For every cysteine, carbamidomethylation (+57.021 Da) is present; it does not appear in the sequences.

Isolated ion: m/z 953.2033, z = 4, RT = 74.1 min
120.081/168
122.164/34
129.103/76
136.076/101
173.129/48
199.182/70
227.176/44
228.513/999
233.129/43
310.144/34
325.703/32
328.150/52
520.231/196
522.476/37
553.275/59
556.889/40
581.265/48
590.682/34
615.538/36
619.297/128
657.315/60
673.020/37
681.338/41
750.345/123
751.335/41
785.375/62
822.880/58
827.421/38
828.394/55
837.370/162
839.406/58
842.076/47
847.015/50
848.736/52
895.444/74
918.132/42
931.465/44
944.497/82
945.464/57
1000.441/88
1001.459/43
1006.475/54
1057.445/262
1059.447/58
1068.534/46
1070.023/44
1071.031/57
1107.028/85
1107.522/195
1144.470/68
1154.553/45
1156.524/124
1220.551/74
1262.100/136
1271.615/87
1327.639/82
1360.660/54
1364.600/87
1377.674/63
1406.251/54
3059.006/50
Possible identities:
* GTHTGVWVGVSGSETSEALSRDPETLVGYSMVGCQR | fairly high
Matched intensity: 36%; Source protein: Fatty acid synthase (FASN, P49327); Species: Homo sapiens; Residues the ladder does not order: G1-V6, W7-G9, V10-E17, A18-D22, P23-E24, T25-L26, G33-R36
Assignments:
  136.076 imm(Y)
  328.150 int. PET
  520.231 y4
  553.275 b6
  619.297 y5
  750.345 y6
  837.370 y7
  895.444 b9
  1000.441 y8
  1057.445 y9
  1070.023 y19^2+
  1107.522 b22^2+
  1156.524 y10
  1220.551 b24^2+
  1262.100 b25-18^2+
  1327.639 b26^2+

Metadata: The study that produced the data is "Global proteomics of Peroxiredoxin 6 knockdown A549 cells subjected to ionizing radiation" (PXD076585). The sample is from Homo sapiens. Sample conditions: strain: A549; material: cells. Peptides were generated by digestion with trypsin. Instrument and fragmentation method: Orbitrap Exploris 480, HCD.